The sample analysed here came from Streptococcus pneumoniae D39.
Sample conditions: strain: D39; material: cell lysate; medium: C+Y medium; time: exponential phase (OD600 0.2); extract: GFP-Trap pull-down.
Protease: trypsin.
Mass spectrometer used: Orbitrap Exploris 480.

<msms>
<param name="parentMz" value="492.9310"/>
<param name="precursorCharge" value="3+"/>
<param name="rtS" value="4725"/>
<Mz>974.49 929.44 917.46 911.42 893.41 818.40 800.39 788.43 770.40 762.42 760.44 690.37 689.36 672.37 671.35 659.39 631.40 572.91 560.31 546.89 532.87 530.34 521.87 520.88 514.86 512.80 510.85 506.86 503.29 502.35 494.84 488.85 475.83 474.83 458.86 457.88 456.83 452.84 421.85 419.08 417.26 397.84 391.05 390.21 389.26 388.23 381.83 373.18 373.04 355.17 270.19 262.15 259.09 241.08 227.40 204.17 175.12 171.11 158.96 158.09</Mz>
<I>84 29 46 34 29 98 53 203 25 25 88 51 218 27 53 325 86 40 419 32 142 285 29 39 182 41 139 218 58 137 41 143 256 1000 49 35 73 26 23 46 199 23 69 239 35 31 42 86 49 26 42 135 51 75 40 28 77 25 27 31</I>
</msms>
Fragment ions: 175.12 -> y1 | 262.15 -> y2 | 390.21 -> y3 | 560.31 -> y5 | 689.36 -> y6 | 818.40 -> y7 | 270.19 -> b2 | 417.26 -> b3 | 530.34 -> b4 | 659.39 -> b5 | 788.43 -> b6 | 974.49 -> b8 | 158.09 -> y1-NH3 | 373.18 -> y3-NH3 | 671.35 -> y6-H2O | 800.39 -> y7-H2O | 929.44 -> y8-H2O | 389.26 -> a3 | 502.35 -> a4 | 631.40 -> a5 | 760.44 -> a6 | 171.11 -> int. GL | 241.08 -> int. EE-H2O | 259.09 -> int. EE | 503.29 -> int. LFLE
Proposed sequence: RLFLEEEGLQSR
Est. probability: 99%
Elemental formula: C64H105N19O21
Calculated mass: 1475.7732 Da
Precursor mass error: -1.4 ppm
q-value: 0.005
Source protein: Pyruvate oxidase (spxB, Q54970)
Protein's organism: Streptococcus pneumoniae
Measured neutral mass: 1475.771 Da
Peptide ends: one end was not made by the enzyme